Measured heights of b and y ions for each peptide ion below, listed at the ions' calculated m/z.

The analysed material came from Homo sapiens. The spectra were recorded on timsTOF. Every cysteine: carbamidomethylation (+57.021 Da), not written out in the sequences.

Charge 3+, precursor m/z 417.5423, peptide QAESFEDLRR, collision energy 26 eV
m/z: 222.656 Int.: 62 y3++
m/z: 344.690 Int.: 81 y5++
m/z: 418.225 Int.: 100 y6++
m/z: 444.304 Int.: 61 y3+
m/z: 461.741 Int.: 57 y7++
m/z: 526.262 Int.: 86 y8++
m/z: 538.754 Int.: 73 b9++
m/z: 559.331 Int.: 39 y4+
m/z: 561.781 Int.: 51 y9++
m/z: 688.374 Int.: 57 y5+
m/z: 920.400 Int.: 36 b8+
m/z: 922.474 Int.: 38 y7+

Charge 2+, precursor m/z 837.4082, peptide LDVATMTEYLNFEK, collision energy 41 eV
m/z: 229.118 Int.: 95 b2+
m/z: 328.187 Int.: 50 b3+
m/z: 399.224 Int.: 79 b4+
m/z: 631.312 Int.: 100 b6+
m/z: 1024.466 Int.: 41 b9+
m/z: 1251.593 Int.: 20 b11+
m/z: 1346.630 Int.: 35 y11+

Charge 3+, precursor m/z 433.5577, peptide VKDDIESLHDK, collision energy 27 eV
m/z: 228.171 Int.: 25 b2+
m/z: 262.140 Int.: 10 y2+
m/z: 300.161 Int.: 39 y5++
m/z: 343.198 Int.: 43 b3+
m/z: 399.199 Int.: 100 y3+
m/z: 421.224 Int.: 19 y7++
m/z: 458.225 Int.: 50 b4+
m/z: 512.283 Int.: 33 y4+
m/z: 536.251 Int.: 11 y9++
m/z: 571.309 Int.: 41 b5+
m/z: 599.315 Int.: 81 y5+
m/z: 600.299 Int.: 30 y10++
m/z: 700.351 Int.: 23 b6+
m/z: 728.357 Int.: 100 y6+
m/z: 787.383 Int.: 17 b7+
m/z: 841.441 Int.: 44 y7+
m/z: 956.468 Int.: 11 y8+
m/z: 1071.495 Int.: 10 y9+

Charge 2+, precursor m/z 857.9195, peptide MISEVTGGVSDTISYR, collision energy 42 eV
m/z: 338.182 Int.: 44 y2+
m/z: 425.214 Int.: 38 y3+
m/z: 461.206 Int.: 57 b4+
m/z: 560.275 Int.: 29 b5+
m/z: 639.346 Int.: 38 y5+
m/z: 718.344 Int.: 19 b7+
m/z: 754.373 Int.: 100 y6+
m/z: 775.365 Int.: 16 b8+
m/z: 841.405 Int.: 34 y7+
m/z: 874.434 Int.: 60 b9+
m/z: 940.473 Int.: 37 y8+
m/z: 997.495 Int.: 32 y9+
m/z: 1054.516 Int.: 33 y10+
m/z: 1155.564 Int.: 46 y11+
m/z: 1254.632 Int.: 51 y12+
m/z: 1470.707 Int.: 15 y14+

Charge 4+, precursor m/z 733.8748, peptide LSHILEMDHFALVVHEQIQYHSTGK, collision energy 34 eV
m/z: 305.182 Int.: 82 y3+
m/z: 338.182 Int.: 43 b3+
m/z: 392.214 Int.: 63 y4+
m/z: 451.266 Int.: 45 b4+
m/z: 467.243 Int.: 87 y8++
m/z: 529.273 Int.: 32 y5+
m/z: 538.763 Int.: 67 b9++
m/z: 564.350 Int.: 14 b5+
m/z: 595.794 Int.: 98 y10++
m/z: 612.298 Int.: 48 b10++
m/z: 647.816 Int.: 51 b11++
m/z: 664.323 Int.: 29 y11++
m/z: 692.336 Int.: 37 y6+
m/z: 693.393 Int.: 100 b6+
m/z: 704.358 Int.: 77 b12++
m/z: 713.857 Int.: 46 y12++
m/z: 753.892 Int.: 26 b13++
m/z: 763.392 Int.: 39 y13++
m/z: 803.427 Int.: 45 b14++
m/z: 819.934 Int.: 59 y14++
m/z: 820.395 Int.: 7 y7+
m/z: 824.433 Int.: 38 b7+
m/z: 855.452 Int.: 53 y15++
m/z: 928.986 Int.: 61 y16++
m/z: 933.479 Int.: 52 y8+
m/z: 936.477 Int.: 45 b16++
m/z: 939.460 Int.: 29 b8+
m/z: 1061.537 Int.: 11 y9+
m/z: 1121.078 Int.: 31 b19++
m/z: 1190.580 Int.: 14 y10+
m/z: 1294.625 Int.: 14 b11+
m/z: 1407.709 Int.: 25 b12+